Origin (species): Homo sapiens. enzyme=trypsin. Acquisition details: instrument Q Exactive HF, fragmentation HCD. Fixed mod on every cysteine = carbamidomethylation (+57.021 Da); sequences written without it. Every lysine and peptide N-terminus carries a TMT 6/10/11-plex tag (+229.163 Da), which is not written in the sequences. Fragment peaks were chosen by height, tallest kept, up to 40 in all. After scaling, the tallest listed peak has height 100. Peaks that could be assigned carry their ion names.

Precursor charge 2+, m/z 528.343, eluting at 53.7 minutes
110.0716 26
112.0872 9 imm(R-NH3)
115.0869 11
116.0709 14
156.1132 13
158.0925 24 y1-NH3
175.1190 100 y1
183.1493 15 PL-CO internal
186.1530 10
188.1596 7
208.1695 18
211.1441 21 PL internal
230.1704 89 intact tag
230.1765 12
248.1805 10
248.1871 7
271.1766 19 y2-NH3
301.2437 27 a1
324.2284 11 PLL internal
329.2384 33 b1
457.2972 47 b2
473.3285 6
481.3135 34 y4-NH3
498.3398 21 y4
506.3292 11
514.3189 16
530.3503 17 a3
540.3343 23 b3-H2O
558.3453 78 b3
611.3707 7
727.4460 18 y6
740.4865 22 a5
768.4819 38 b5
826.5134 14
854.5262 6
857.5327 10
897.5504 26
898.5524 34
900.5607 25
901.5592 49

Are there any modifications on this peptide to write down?
No, nothing to report.

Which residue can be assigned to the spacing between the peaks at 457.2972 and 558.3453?
Between the peaks lies a gap of 101.0481, matching threonine (T), for which the residue mass is 101.0477.

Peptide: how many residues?
Length: 7 residues.

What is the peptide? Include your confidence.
{"VQTPLLR": "confident"}

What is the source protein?
Septin-9 (SEPTIN9, Q9UHD8), residues 47 to 53.

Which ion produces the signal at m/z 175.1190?
The signal at m/z 175.1190 corresponds to y1, namely the last residue (R), charge 1+.